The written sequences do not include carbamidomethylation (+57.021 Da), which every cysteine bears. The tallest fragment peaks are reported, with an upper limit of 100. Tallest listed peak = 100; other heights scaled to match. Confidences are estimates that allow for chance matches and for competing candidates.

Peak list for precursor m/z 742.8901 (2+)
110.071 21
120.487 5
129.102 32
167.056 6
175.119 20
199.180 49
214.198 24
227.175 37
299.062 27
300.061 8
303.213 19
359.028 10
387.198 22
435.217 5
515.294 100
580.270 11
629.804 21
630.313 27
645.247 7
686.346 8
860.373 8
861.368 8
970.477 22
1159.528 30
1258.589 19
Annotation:
- 303.213: y2 +RK
- 515.294: y4 +PD
- 630.313: y5 +D
- 860.373: y7 +DD
- 1159.528: y10 +GNK
- 580.270: y10^2
- 1258.589: y11 +V
- 629.804: y11^2
- 686.346: y12^2 +L
- 227.175: b2 +IL
- 970.477: b9
- 129.102: y1-H2O
- 199.180: a2
Putative IDs:
1. ILVGNKDDDPDRK, 99%
Chemical formula: C62H105N19O23 | Calculated monoisotopic mass: 1483.7631 Da | Error: +1.7 ppm | Backbone bonds with an ion: 7 of 12 | From protein: Ras-related protein Rab-35 (DPMN_013701, A0A9D4N7V3) | Location: 157-169 | Species: Dreissena polymorpha | Precursor neutral mass: 1483.766 Da | Order taken from the database: G4-K6, P10-D11, R12-K13

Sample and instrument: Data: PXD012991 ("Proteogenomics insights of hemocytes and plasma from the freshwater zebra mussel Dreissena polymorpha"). Species of origin: Dreissena polymorpha. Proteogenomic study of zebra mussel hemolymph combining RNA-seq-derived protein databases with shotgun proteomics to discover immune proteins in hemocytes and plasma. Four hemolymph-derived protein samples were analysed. Digest: trypsin. The peptides were measured on Q Exactive.